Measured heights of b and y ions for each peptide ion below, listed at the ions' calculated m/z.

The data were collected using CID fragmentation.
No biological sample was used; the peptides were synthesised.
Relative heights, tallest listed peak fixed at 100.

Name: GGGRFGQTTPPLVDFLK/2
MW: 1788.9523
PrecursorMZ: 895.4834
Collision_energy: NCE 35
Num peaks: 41
260.197 4 y2
328.173 4 b4
381.188 1 b8++
407.265 40 y3
464.779 1 y8++
475.241 3 b5
480.238 1 b10++
515.303 1 y9++
522.292 65 y4
532.263 3 b6
565.826 1 y10++
585.307 12 b12++
621.361 17 y5
634.841 11 b13++
658.366 2 y12++
660.321 10 b7
692.354 8 b14++
731.901 1 y13++
734.445 8 y6
761.369 28 b8
765.889 33 b15++
809.951 1 y14++
822.431 33 b16++
831.497 18 y7
838.462 10 y15++
862.417 100 b9
866.973 11 y16++
928.550 94 y8
959.469 4 b10
1029.598 11 y9
1056.522 3 b11
1130.646 8 y10
1169.606 25 b12
1258.704 1 y11
1268.675 45 b13
1315.726 5 y12
1383.702 75 b14
1462.794 5 y13
1530.770 26 b15
1618.895 1 y14
1643.854 23 b16

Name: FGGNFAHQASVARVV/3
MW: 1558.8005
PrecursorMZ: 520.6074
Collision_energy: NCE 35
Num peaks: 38
187.132 1 y3++
205.097 17 b2
217.155 2 y2
222.650 1 y4++
262.119 4 b3
272.184 2 y5++
315.700 2 y6++
351.219 1 y7++
366.167 2 b7++
373.256 6 y3
376.162 9 b4
415.248 3 y8++
430.196 9 b8++
444.293 38 y4
465.714 11 b9++
483.778 22 y9++
509.230 28 b10++
523.230 1 b5
543.361 26 y5
558.765 6 b11++
592.830 21 y11++
594.267 4 b6
594.283 4 b12++
630.393 43 y6
649.852 11 y12++
672.334 4 b13++
678.363 77 y13++
701.430 18 y7
706.873 100 y14++
721.868 11 b14++
731.326 7 b7
829.489 11 y8
859.385 1 b8
930.422 2 b9
966.548 1 y9
1017.454 1 b10
1037.585 1 y10
1116.522 1 b11

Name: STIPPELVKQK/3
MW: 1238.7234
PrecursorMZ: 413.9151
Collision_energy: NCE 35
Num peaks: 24
138.089 1 y2++
147.113 1 y1
189.087 10 b2
202.137 1 y3++
251.671 1 y4++
275.171 1 y2
302.171 3 b3
308.213 2 y5++
399.224 4 b4
403.266 2 y3
421.261 1 y7++
469.787 100 y8++
496.277 1 b5
502.335 1 y4
526.329 70 y9++
547.316 2 b10++
576.853 2 y10++
615.419 1 y5
625.319 1 b6
738.403 1 b7
744.461 1 y6
841.514 1 y7
938.567 1 y8
1051.651 1 y9

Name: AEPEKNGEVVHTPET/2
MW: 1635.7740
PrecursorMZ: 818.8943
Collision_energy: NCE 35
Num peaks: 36
249.108 1 y2
298.140 1 b3
346.161 14 y3
363.674 1 b7++
427.182 1 b4
428.196 1 b8++
447.209 7 y4
456.227 1 y8++
527.264 1 b10++
555.277 1 b5
584.267 9 y5
595.794 2 b11++
605.807 3 y11++
646.318 7 b12++
669.320 3 b6
670.328 1 y12++
683.336 5 y6
694.844 1 b13++
718.854 100 y13++
726.342 1 b7
759.365 12 b14++
782.404 6 y7
783.376 3 y14++
855.384 4 b8
911.447 1 y8
954.453 4 b9
968.468 4 y9
1053.521 9 b10
1082.511 8 y10
1190.580 11 b11
1210.606 3 y11
1291.628 30 b12
1339.649 1 y12
1388.680 1 b13
1436.702 3 y13
1517.723 1 b14